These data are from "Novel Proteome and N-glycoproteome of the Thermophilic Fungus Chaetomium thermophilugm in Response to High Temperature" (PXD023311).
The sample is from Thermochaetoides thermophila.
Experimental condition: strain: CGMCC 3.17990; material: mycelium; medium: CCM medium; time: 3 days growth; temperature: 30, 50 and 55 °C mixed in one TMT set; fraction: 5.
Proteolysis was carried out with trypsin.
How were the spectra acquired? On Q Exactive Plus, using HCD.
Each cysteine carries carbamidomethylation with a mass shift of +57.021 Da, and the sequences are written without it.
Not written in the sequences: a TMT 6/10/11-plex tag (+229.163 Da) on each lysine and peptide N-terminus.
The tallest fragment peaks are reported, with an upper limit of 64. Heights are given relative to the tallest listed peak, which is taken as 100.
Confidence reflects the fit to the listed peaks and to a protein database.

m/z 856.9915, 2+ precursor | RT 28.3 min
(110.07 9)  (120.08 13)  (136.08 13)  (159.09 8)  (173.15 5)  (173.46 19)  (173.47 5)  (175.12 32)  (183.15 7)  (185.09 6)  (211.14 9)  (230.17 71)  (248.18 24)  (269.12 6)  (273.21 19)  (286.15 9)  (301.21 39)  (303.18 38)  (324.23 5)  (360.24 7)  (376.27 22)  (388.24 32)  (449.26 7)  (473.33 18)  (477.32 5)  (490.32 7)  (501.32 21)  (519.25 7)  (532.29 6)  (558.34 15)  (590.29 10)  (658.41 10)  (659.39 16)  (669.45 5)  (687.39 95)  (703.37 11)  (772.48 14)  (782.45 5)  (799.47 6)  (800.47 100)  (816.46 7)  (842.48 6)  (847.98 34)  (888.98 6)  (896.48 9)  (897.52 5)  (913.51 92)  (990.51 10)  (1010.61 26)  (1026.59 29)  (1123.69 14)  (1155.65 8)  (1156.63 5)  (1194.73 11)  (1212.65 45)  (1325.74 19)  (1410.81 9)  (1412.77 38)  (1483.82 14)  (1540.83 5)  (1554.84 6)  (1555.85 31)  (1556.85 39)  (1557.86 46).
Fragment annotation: 175.12 [y(1)]; 303.18 [y(2)]; 519.25 [y(4)]; 590.29 [y(5)]; 703.37 [y(6)]; 816.46 [y(7)]; 913.51 [y(8)]; 1026.59 [y(9)]; 1212.65 [y(11)]; 1325.74 [y(12)]; 1412.77 [y(13)]; 301.21 [b(1)]; 388.24 [b(2)]; 501.32 [b(3)]; 558.34 [b(4)]; 687.39 [b(5)]; 800.47 [b(6)]; 897.52 [b(7)]; 1010.61 [b(8)]; 1123.69 [b(9)]; 1194.73 [b(10)]; 1410.81 [b(12)]; 286.15 [y(2)-NH3]; 896.48 [y(8)-NH3]; 782.45 [b(6)-H2O]; 273.21 [a(1)]; 360.24 [a(2)]; 473.33 [a(3)]; 659.39 [a(5)]; 772.48 [a(6)]; 847.98 [precursor-H2O²⁺]; 183.15 [int. IP-CO]; 211.14 [int. IP]; 324.23 [int. IPI]; 230.17 [cleaved tag]
Peptide call: ASLGEIPILASEQR
ID confidence: 99%
Modified residues: only the fixed ones; Calculated monoisotopic mass: 1711.9671 Da; Error: +0.8 ppm; Intensity explained: 72%; Bonds covered: 12 of 13; Protein: Coatomer subunit beta (CTHT_0034860, G0S6G7); Position in protein: 477-490; Protein's organism: Chaetomium thermophilum; Measured neutral mass: 1711.968 Da; Order not shown by the fragments: S11-E12